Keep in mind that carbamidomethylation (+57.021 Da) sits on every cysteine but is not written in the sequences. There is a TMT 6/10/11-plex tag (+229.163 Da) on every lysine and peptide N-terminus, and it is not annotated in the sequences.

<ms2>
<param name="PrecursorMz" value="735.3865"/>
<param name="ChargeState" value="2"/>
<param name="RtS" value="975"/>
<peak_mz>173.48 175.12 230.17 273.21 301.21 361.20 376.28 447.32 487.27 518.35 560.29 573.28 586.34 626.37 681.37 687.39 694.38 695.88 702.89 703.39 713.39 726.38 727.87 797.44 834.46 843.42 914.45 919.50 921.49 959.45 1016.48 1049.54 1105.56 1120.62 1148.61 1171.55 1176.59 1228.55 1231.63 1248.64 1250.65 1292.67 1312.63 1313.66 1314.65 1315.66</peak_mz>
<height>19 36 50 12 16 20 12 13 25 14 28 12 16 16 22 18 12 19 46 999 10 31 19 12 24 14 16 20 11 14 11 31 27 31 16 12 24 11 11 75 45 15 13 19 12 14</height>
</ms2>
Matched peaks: 175.12 y1 +R, 301.21 b1 +A, 487.27 b3 +GE, 586.34 b4 +V, 687.39 b5 +T, 834.46 b6 +F, 921.49 b7 +S, 1049.54 b8 +Q, 1148.61 b9 +V, 919.50 y8-CH4SO, 1105.56 y10-CH4SO, 273.21 a1, 1120.62 a9, 703.39 precursor-CH4SO^2, 726.38 precursor-H2O^2, 230.17 cleaved tag
Matches:
1. AGEVTFSQVM(ox)R: 90%
Modified residues: oxidation on M10
Molecular formula: C60[13C]4H105N16[15N]O20S
Error: +2.5 ppm
Intensity explained: 70%
Bonds covered: 9 of 10
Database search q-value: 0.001
Protein's organism: Chlamydomonas reinhardtii
Neutral mass: 1468.758 Da
Stretches of unproven order: G2-E3

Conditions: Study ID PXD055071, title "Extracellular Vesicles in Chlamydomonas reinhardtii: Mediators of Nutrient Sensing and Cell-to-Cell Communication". The sample is from Chlamydomonas reinhardtii. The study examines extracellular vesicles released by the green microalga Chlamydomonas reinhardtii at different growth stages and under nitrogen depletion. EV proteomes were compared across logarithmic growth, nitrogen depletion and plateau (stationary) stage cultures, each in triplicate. enzyme=trypsin. Mass spectrometer: Orbitrap Fusion. Fragmentation method: HCD.